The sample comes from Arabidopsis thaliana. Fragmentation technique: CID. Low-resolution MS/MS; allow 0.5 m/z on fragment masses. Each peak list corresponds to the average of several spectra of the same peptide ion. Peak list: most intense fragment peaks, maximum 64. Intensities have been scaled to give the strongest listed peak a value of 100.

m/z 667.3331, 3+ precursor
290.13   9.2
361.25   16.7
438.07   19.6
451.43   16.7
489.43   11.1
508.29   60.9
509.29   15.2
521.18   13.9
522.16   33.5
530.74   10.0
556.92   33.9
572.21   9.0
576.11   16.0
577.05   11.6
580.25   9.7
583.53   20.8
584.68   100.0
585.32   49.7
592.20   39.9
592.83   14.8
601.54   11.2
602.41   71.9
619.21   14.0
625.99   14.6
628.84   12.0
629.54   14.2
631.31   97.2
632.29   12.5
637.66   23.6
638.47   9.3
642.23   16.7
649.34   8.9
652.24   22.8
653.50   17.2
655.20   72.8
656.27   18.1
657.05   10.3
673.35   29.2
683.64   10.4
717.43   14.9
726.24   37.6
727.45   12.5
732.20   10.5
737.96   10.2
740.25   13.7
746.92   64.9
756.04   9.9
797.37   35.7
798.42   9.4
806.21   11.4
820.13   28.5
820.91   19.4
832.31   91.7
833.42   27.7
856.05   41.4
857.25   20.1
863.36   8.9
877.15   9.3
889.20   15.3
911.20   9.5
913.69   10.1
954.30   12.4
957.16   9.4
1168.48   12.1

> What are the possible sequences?
(itraq8)-AIDLDPNC(cam)AAFFADR, probability 99%

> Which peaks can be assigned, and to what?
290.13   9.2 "y2"
361.25   16.7 "y3"
438.07   19.6 "unassigned"
451.43   16.7 "unassigned"
489.43   11.1 "b2"
508.29   60.9 "y4"
509.29   15.2 "y4 isotope"
521.18   13.9 "unassigned"
522.16   33.5 "b7++"
530.74   10.0 "unassigned"
556.92   33.9 "unassigned"
572.21   9.0 "unassigned"
576.11   16.0 "unassigned"
577.05   11.6 "unassigned"
580.25   9.7 "unassigned"
583.53   20.8 "unassigned"
584.68   100.0 "y10++"
585.32   49.7 "unassigned"
592.20   39.9 "unassigned"
592.83   14.8 "unassigned"
601.54   11.2 "unassigned"
602.41   71.9 "b8++"
619.21   14.0 "unassigned"
625.99   14.6 "unassigned"
628.84   12.0 "b9-H2O++"
629.54   14.2 "unassigned"
631.31   97.2 "unassigned"
632.29   12.5 "unassigned"
637.66   23.6 "b9++"
638.47   9.3 "unassigned"
642.23   16.7 "y11++"
649.34   8.9 "unassigned"
652.24   22.8 "unassigned"
653.50   17.2 "unassigned"
655.20   72.8 "y5"
656.27   18.1 "y5 isotope"
657.05   10.3 "unassigned"
673.35   29.2 "b10++"
683.64   10.4 "unassigned"
717.43   14.9 "b4"
726.24   37.6 "y6"
727.45   12.5 "unassigned"
732.20   10.5 "unassigned"
737.96   10.2 "b11-H2O++"
740.25   13.7 "unassigned"
746.92   64.9 "b11++"
756.04   9.9 "unassigned"
797.37   35.7 "y7"
798.42   9.4 "y7 isotope"
806.21   11.4 "unassigned"
820.13   28.5 "unassigned"
820.91   19.4 "unassigned"
832.31   91.7 "b5"
833.42   27.7 "b5 isotope"
856.05   41.4 "b13++"
857.25   20.1 "unassigned"
863.36   8.9 "unassigned"
877.15   9.3 "unassigned"
889.20   15.3 "unassigned"
911.20   9.5 "unassigned"
913.69   10.1 "b14++"
954.30   12.4 "unassigned"
957.16   9.4 "y8"
1168.48   12.1 "y10"

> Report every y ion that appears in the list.
y2, y3, y4, y5, y6, y7, y8, y10 and y11.